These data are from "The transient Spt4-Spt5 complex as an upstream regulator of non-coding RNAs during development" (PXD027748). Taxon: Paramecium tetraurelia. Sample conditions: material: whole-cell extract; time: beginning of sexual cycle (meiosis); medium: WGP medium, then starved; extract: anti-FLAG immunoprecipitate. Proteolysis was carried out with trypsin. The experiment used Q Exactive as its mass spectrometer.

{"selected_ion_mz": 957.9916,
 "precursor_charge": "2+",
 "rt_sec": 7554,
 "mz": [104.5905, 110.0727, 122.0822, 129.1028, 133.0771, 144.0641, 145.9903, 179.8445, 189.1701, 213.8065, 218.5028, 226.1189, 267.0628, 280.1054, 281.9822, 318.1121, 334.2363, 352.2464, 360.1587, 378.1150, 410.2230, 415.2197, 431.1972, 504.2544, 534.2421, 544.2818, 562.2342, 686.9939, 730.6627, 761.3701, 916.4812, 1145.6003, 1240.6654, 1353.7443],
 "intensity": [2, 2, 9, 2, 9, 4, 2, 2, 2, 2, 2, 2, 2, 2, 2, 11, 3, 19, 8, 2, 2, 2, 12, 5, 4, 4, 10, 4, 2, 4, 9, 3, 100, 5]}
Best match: AMDMLIPQVGELIGGSQR 90%
Formula: C81H139N23O26S2; Monoisotopic mass: 1913.9703 Da; Error: -0.9 ppm; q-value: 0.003; Measured neutral mass: 1913.969 Da
Annotation: internal PQ 226.12, b3 318.11, internal DML 360.16, internal MDM 378.12, y5 504.25, a5 534.24, b5 562.23, y9 916.48, y12 1240.67, y13 1353.74